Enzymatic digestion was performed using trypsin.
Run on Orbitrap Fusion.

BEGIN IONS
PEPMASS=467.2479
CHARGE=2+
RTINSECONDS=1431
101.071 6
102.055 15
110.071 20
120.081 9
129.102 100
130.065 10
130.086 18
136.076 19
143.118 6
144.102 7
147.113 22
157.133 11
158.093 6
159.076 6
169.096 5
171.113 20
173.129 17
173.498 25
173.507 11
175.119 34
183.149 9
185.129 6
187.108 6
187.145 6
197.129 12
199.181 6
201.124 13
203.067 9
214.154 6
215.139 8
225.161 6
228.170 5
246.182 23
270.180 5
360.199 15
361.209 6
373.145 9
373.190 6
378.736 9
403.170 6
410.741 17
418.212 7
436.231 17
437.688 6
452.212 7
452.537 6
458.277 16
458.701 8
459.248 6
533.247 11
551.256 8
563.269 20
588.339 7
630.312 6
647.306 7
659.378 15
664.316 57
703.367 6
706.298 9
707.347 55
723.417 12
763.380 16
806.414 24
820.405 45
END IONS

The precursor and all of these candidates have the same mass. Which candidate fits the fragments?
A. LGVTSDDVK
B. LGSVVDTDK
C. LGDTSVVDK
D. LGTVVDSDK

A. Looking at matched b and y ions, we get 9 for A, 4 for B, 5 for C and 5 for D.

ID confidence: very strong
Assignments: 129.102 -> y1-H2O; 130.086 -> y1-NH3; 143.118 -> a2; 147.113 -> y1; 171.113 -> b2; 228.170 -> y2-H2O; 246.182 -> y2; 270.180 -> b3; 361.209 -> y3; 373.190 -> y7-H2O(2+); 563.269 -> y5; 664.316 -> y6; 763.380 -> y7; 820.405 -> y8